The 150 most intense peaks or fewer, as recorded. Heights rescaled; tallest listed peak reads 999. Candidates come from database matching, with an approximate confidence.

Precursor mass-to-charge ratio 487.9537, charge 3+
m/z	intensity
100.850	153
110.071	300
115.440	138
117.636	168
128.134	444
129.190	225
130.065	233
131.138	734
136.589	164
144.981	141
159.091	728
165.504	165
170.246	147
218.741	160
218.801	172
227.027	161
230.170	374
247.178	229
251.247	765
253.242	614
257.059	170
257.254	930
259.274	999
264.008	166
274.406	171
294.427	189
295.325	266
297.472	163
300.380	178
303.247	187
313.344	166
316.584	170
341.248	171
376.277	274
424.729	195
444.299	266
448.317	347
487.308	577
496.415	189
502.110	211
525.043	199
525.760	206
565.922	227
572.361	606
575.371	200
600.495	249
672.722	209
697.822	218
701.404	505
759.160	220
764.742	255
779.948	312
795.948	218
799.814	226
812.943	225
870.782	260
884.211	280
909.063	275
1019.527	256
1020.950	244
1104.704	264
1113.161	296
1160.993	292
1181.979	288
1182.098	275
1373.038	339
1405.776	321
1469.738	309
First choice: (tmt)-TIQEWQAK(tmt)
ID confidence: fairly confident, 90%
Other possibilities: -
Modified residues: a TMT 6/10/11-plex tag on the N-terminus and a TMT 6/10/11-plex tag on K8; Formula: C61[13C]8H110N14[15N]2O18; Precursor mass error: -0.0 ppm; Explained intensity: 21%; Cleavages seen: 5 of 7; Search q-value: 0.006; Neutral mass: 1460.839 Da
Interpreted peaks: reporter ion = 128.134; reporter ion = 131.138; Imm-W = 159.091; tag ion = 230.170; y(1) = 376.277; b(2) = 444.299; b(3) = 572.361; y(3) = 575.371; b(4) = 701.404

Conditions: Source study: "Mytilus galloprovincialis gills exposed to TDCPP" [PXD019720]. The sample derives from Mytilus galloprovincialis. Sample details: run type: fraction series; material: gills; mixed conditions: control, solvent control (acetone) and TDCPP 10 µg/L at 7 and 28 days; extract: high pH reversed-phase peptide fraction; fraction: fraction 5. Cleavage enzyme: trypsin. These spectra were measured on LTQ Orbitrap Elite.